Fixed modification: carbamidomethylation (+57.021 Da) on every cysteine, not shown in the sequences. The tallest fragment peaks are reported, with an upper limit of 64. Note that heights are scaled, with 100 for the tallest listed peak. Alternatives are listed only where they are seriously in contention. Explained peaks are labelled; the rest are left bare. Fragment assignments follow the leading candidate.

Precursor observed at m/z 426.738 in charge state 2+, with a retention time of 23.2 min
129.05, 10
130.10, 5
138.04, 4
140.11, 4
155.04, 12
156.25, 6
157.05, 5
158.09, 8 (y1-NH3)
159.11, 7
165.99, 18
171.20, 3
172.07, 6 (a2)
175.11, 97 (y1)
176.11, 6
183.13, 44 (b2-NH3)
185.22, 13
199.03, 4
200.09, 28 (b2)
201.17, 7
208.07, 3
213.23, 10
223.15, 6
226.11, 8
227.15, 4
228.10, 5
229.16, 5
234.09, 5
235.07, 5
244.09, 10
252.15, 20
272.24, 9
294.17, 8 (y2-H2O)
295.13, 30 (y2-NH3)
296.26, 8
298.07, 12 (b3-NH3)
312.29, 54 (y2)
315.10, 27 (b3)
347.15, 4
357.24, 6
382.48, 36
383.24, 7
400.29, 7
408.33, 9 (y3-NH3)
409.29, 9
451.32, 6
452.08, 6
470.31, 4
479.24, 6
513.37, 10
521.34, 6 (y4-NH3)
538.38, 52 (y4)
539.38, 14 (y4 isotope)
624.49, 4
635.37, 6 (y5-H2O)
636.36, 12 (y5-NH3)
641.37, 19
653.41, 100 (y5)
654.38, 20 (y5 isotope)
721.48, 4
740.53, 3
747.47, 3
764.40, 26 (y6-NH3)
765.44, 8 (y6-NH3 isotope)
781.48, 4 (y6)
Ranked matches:
#1 AQDLLHR 99%
Formula: C36H61N13O11
Matched intensity: 63%
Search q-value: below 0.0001
Species: Mycolicibacterium smegmatis
Measured neutral mass: 851.461 Da
Residues whose order the peaks leave open: none

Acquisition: organism=Mycolicibacterium smegmatis. Sample details: material: whole cells; medium: Middlebrook 7H9; time: mid-exponential phase (OD600 0.8); genotype: nagA deletion mutant. The proteins were cleaved with trypsin. What were the spectra measured on? Orbitrap Fusion. MS2 resolution: low (0.5 m/z tolerance).